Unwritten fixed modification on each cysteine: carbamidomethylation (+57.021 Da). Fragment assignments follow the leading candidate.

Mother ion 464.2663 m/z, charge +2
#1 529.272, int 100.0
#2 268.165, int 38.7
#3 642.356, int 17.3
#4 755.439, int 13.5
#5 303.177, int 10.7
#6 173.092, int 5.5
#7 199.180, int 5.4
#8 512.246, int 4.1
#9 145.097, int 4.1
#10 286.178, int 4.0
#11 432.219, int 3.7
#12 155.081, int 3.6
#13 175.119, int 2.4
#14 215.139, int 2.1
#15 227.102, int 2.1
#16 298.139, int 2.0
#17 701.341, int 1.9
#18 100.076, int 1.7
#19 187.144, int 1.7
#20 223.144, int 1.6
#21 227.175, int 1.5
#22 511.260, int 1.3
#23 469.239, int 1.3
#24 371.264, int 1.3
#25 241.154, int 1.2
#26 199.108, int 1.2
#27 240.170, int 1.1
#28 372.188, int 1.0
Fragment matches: y1 = 175.119, y3 = 303.177, y4 = 432.219, y5 = 529.272, y6 = 642.356, y7 = 755.439, b2 = 173.092, b3 = 286.178, y5-H2O = 511.260, y5-NH3 = 512.246, b2-H2O = 155.081, b3-H2O = 268.165, a2 = 145.097, TL-CO internal = 187.144, PE-CO internal = 199.108, LL-CO internal = 199.180, TL internal = 215.139, PE internal = 227.102, LL internal = 227.175, PEA internal = 298.139
Best candidate: ATLLPEAGR
Certainty: confident, 99%
Elemental formula: C40H70N12O13
Calculated mass: 926.5185 Da
Bond coverage: 6 of 8
Observed mass: 926.518 Da

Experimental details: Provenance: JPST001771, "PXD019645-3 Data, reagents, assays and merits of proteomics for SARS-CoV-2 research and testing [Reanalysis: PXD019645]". Experimental condition: material: cells. Protein digestion was performed with trypsin. Data were collected on Orbitrap Fusion Lumos.